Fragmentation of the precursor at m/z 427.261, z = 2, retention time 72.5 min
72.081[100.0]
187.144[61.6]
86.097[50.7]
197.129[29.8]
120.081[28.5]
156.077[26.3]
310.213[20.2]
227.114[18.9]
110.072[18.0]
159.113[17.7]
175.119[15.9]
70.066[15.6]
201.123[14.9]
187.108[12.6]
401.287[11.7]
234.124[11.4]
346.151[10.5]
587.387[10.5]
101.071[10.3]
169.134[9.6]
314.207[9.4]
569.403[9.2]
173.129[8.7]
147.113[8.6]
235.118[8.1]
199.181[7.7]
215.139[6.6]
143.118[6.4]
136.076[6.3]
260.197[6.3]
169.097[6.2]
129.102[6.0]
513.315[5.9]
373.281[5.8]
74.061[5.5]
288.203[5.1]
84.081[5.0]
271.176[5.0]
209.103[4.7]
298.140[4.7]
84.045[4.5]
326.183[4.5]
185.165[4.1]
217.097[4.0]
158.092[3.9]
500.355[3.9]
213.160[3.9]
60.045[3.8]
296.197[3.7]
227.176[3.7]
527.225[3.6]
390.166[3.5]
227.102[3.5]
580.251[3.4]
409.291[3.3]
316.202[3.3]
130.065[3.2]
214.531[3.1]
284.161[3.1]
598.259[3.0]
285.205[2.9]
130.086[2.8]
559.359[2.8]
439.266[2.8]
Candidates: {"TLSILVAH": 0.90, "TLSIIVAH": 0.05}
Mass alone cannot separate the I and L versions.
Modifications: none
Theoretical neutral mass: 852.5069 Da
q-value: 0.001
Cleavage: one end was not made by the enzyme
Order not shown by the fragments: T1-L2, S3-I4
Fragment assignments (best match): 60.05 is imm(S) | 72.08 is imm(V) | 74.06 is a1 | 86.10 is imm(L/I) | 110.07 is imm(H) | 156.08 is y1 | 173.13 is internal LS-CO | 185.17 is internal LV-CO | 187.14 is a2 | 197.13 is b2-H2O | 199.18 is internal IL-CO | 201.12 is internal LS | 209.10 is y2-H2O | 213.16 is internal LV | 215.14 is b2 | 227.11 is y2 | 227.18 is internal IL | 284.16 is b3-H2O | 296.20 is internal LSI-H2O | 314.21 is internal LSI | 326.18 is y3 | 439.27 is y4

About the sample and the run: The material is from Staphylococcus aureus. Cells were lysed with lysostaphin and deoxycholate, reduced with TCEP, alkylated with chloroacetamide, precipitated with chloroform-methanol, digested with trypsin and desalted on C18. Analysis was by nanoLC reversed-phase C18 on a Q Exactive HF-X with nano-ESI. The sample: strain: SA191REV (sequence type 239); material: cells; medium: LB. Proteolysis: trypsin.